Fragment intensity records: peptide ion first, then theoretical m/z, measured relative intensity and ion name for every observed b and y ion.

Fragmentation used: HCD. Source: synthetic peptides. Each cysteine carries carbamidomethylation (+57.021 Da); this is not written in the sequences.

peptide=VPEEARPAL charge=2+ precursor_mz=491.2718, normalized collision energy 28
882.468:82 y8
850.442:1 b8
785.415:160 y7
682.352:6 b6
656.373:102 y6
527.330:42 y5
526.251:1 b5
456.293:9 y4
455.214:6 b4
441.738:999 y8(2+)
425.725:6 b8(2+)
393.211:2 y7(2+)
341.680:1 b6(2+)
326.171:9 b3
300.192:14 y3
197.128:30 b2
132.102:4 y1

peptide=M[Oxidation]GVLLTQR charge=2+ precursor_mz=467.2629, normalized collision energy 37
786.483:233 y7
729.462:150 y6
630.393:999 y5
517.309:480 y4
417.217:16 b4
404.225:334 y3
304.133:415 b3
303.178:67 y2
205.064:370 b2
175.119:241 y1

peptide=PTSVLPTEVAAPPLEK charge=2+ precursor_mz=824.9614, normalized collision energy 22
1502.810:16 b15
1450.815:48 y14
1363.783:21 y13
1264.715:138 y12
1151.631:999 y11
1066.578:176 b11
1054.578:21 y10
995.541:57 b10
924.504:39 b9
725.911:22 y14(2+)
725.419:88 y7
696.393:24 b7
654.382:97 y6
632.861:46 y12(2+)
595.345:24 b6
583.345:468 y5
576.319:64 y11(2+)
498.292:848 b5
486.292:19 y4
385.208:327 b4
286.140:61 b3
276.155:35 y2
199.108:76 b2
147.113:40 y1

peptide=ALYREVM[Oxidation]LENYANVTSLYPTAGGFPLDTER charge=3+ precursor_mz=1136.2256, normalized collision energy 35
1623.801:94 y15
1469.709:122 b12
1423.685:313 y13
1260.622:999 y12
1235.609:140 b10
1163.569:126 y11
1121.566:125 b9
1062.521:175 y10
992.496:162 b17(2+)
991.484:319 y9
879.439:104 b7
841.914:191 b14(2+)
730.373:234 y6
699.840:257 b11(2+)
630.815:80 y12(2+)
618.308:81 b10(2+)
405.209:345 y3
185.128:62 b2
175.119:231 y1

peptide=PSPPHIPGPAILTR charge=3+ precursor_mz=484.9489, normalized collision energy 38
1171.695:32 y11
1074.642:35 y10
937.583:63 y9
824.499:999 y8
727.446:445 y7
670.425:220 y6
634.877:24 y12(2+)
629.341:38 b6
586.351:6 y11(2+)
573.372:190 y5
516.257:261 b5
502.335:201 y4
412.753:61 y8(2+)
392.211:8 b8(2+)
389.251:134 y3
379.198:79 b4
364.227:8 y7(2+)
335.716:170 y6(2+)
315.174:6 b6(2+)
282.145:34 b3
276.167:53 y2
258.632:203 b5(2+)
185.092:115 b2
175.119:152 y1

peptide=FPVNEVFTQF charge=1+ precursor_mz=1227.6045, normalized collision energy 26
1080.536:64 y9
1062.526:366 b9
983.483:7 y8
934.467:195 b8
884.415:55 y7
833.419:411 b7
770.372:33 y6
686.351:999 b6
641.329:108 y5
587.282:408 b5
542.261:87 y4
458.240:80 b4
395.193:45 y3
344.197:45 b3
294.145:44 y2
245.128:30 b2

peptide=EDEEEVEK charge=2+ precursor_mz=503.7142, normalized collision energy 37
877.379:203 y7
762.352:339 y6
633.309:469 y5
504.266:973 y4
503.162:59 b4
375.224:708 y3
374.119:65 b3
276.155:966 y2
245.077:263 b2
147.113:999 y1